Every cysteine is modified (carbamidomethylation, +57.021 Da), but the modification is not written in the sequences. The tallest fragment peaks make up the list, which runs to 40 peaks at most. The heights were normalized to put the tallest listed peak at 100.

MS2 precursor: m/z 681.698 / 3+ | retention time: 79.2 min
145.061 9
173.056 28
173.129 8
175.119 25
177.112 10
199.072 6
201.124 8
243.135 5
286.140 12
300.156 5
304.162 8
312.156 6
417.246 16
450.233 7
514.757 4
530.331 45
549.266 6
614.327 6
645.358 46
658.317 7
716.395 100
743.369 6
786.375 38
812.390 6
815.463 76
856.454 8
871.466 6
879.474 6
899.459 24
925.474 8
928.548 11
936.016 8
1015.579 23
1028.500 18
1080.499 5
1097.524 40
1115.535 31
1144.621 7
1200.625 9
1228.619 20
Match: (carb)-ELTRDQLESLVADIIER
Match probability: 90%
Other possibilities: none
PTMs: carbamylation on the N-terminus
Formula: C86H147N25O32
Theoretical neutral mass: 2042.0644 Da
Explained intensity: 91%
Bonds covered: 14 of 16
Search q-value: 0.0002
Protein match: Chaperone protein DnaK (dnaK, A0A0S4KV16)
Residues: 289-305
Protein's organism: Candidatus Nitrospira
Observed mass: 2042.072 Da
Assigned peaks: a1 = 145.06, b1 = 173.06, internal-SL-CO = 173.13, y1 = 175.12, internal-SL = 201.12, internal-LE = 243.14, b2 = 286.14, internal-ADI = 300.16, y2 = 304.16, y3 = 417.25, b7++ = 450.23, b8++ = 514.76, y4 = 530.33, b9-H2O++ = 549.27, y5 = 645.36, b5 = 658.32, y6 = 716.40, b6 = 786.38, y7 = 815.46, a7 = 871.47, y15++ = 879.47, b7 = 899.46, y8 = 928.55, y16++ = 936.02, y9 = 1015.58, b8 = 1028.50, b9-H2O = 1097.52, b9 = 1115.54, y10 = 1144.62, a10 = 1200.63, b10 = 1228.62

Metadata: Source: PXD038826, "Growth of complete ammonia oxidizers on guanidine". Material from Candidatus Nitrospira inopinata was analysed. Protein digestion was performed with trypsin. These are HCD spectra acquired on Q Exactive HF.